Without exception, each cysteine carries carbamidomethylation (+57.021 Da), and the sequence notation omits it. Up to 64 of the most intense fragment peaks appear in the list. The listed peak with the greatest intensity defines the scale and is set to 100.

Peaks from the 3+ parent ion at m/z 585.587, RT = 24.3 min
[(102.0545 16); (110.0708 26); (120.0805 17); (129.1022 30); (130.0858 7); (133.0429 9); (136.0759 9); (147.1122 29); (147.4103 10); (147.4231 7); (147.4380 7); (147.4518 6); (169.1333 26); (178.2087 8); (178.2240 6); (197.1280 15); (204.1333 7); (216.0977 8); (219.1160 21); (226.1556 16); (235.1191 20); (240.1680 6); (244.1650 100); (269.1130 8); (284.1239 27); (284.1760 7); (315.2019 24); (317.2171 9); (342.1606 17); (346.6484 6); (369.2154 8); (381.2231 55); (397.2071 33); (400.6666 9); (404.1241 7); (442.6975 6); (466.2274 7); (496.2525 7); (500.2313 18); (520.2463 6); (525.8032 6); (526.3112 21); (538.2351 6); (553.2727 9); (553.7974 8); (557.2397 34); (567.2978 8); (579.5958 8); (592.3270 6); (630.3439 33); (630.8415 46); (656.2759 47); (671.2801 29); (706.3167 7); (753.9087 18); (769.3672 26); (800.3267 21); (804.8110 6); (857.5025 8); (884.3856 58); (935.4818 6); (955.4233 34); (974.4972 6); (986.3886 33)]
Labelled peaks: 147.11 is y1 | 284.18 is y2 | 381.22 is y3 | 496.25 is y4 | 656.28 is y5 | 769.37 is y6 | 884.39 is y7 | 442.70 is y7^2+ | 955.42 is y8 | 284.12 is b3 | 397.21 is b4 | 557.24 is b5 | 671.28 is b6 | 800.33 is b7 | 986.39 is b9 | 804.81 is b14^2+ | 129.10 is y1-H2O | 130.09 is y1-NH3 | 369.22 is a4 | 579.60 is prec-H2O^3+ | 235.12 is int. PH | 404.12 is int. CNE | 102.05 is immonium E | 110.07 is immonium H | 133.04 is immonium C(cam)
Possible identities:
1. PGEICNEADLCDPHK | high
Modified residues: only the fixed ones
Explained intensity: 51%
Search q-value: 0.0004
Measured neutral mass: 1753.739 Da
Order not shown by the fragments: P1-E3

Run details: Experimental condition: run type: standard; material: synthetic tryptic peptide pool. Which instrument and fragmentation? Orbitrap Fusion ETD and HCD. Sample: chemically synthesised peptides.